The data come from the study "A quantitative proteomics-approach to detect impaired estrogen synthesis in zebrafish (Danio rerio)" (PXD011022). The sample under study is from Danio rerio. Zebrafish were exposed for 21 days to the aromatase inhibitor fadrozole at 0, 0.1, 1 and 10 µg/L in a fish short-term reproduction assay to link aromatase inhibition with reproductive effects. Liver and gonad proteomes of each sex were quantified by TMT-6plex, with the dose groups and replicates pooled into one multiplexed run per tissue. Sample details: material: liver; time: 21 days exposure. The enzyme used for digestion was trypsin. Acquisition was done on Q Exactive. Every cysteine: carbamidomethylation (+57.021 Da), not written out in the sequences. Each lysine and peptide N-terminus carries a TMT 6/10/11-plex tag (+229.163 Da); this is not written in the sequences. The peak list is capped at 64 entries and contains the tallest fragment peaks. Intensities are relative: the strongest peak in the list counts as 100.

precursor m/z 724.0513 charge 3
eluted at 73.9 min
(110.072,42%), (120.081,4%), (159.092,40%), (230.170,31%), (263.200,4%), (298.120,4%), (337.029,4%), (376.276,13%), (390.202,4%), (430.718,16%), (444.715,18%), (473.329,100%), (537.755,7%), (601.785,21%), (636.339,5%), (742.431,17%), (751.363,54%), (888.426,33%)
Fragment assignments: y2+ 473.329; b4+ 751.363; Imm-H 110.072; Imm-W 159.092; b5+ 888.426; whole tag 230.170; b7++ 601.785; b5++ 444.715; y5+ 742.431; y1+ 376.276; b6++ 537.755; b3+ 636.339; b1+ 390.202; Imm-F 120.081
Putative IDs:
1) CVFDHWQILPGDPK, very high, 99%
Calculated monoisotopic mass: 2169.1447 Da